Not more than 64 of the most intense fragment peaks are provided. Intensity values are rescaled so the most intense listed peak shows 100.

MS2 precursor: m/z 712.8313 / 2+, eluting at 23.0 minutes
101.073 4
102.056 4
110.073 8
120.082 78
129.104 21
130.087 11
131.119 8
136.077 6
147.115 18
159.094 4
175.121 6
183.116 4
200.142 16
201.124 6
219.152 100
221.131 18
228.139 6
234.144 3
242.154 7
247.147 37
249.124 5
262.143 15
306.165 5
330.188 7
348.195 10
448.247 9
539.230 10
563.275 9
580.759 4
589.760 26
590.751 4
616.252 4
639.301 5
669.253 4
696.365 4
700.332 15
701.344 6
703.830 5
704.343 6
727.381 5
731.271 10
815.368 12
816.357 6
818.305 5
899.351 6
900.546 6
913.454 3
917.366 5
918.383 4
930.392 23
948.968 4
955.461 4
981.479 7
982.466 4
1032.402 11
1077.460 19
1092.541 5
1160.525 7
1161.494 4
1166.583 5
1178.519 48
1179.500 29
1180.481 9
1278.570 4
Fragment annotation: immonium H (110.073); immonium F (120.082); y1-H2O (129.104); y1-NH3 (130.087); y1 (147.115); a2 (219.152); b2 (247.147); y2 (262.143); b3-H2O (330.188); b3 (348.195); y4 (448.247); y9 2+ (539.230); y5 (563.275); y10-H2O 2+ (580.759); y10 2+ (589.760); y6 (700.332); precursor-H2O 2+ (703.830); y7 (815.368); y8 (930.392); y9 (1077.460); y10-NH3 (1161.494); y10 (1178.519)
Peptide candidates:
  FVTFDDHDSVDK [99%]
Modifications: none; Formula: C63H89N15O23; Precursor error: +15.8 ppm; Bonds covered: 9 of 11; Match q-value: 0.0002; Stretches of unproven order: F1-V2, S9-V10

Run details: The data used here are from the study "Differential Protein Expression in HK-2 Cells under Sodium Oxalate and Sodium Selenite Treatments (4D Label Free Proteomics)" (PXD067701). Sample organism: Homo sapiens. Conditions of this sample: strain: HK-2; material: cells; treatment: sodium oxalate. Protein digestion was performed with trypsin. Acquisition: HCD on Q Exactive.